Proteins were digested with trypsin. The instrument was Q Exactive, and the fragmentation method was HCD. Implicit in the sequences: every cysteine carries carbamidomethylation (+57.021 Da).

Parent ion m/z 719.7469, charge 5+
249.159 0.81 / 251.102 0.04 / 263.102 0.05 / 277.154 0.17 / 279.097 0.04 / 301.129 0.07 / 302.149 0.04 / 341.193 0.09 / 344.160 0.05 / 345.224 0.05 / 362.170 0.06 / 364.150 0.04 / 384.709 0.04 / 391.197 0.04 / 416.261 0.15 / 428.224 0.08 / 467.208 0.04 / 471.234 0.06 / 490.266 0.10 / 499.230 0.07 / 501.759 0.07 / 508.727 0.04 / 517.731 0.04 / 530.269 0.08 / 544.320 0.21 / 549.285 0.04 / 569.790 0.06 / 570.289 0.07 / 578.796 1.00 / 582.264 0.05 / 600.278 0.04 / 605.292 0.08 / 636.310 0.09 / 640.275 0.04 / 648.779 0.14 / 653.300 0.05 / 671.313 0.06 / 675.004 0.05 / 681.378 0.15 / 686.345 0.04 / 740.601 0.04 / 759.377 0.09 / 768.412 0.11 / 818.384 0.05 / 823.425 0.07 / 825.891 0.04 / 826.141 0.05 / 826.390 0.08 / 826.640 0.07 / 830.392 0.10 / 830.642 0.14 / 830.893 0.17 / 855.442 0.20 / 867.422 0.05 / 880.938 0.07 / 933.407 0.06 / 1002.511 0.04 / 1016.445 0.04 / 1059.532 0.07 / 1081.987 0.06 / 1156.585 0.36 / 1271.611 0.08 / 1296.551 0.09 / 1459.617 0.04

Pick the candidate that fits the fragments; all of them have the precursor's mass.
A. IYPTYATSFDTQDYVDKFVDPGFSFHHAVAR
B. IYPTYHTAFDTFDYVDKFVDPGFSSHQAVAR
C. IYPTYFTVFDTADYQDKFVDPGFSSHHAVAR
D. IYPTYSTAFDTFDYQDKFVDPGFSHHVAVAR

The answer is B.

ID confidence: firm, 99%
Ions assigned: 249.159: a_2; 251.102: internal-DY-CO; 263.102: internal-FD; 277.154: b_2; 279.097: internal-DY; 301.129: internal-YH; 302.149: internal-PGF; 341.193: y_6++; 344.160: internal-YPT-H2O; 345.224: y_3; 362.170: internal-YPT; 364.150: internal-FDT; 384.709: y_7++; 391.197: internal-DKF; 416.261: y_4; 428.224: y_8++; 490.266: internal-VDKF; 499.230: internal-PTYH; 501.759: y_9++; 530.269: y_10++; 544.320: y_5; 549.285: y_15+++; 569.790: y_11-H2O++; 570.289: y_11-H2O++ isotope; 578.796: y_11++; 600.278: internal-PTYHT; 636.310: y_12++; 671.313: internal-PTYHTA; 675.004: y_18+++; 681.378: y_6; 759.377: y_14++; 768.412: y_7; 823.425: y_15++; 855.442: y_8; 880.938: y_16++; 1002.511: y_9; 1059.532: y_10; 1156.585: y_11; 1271.611: y_12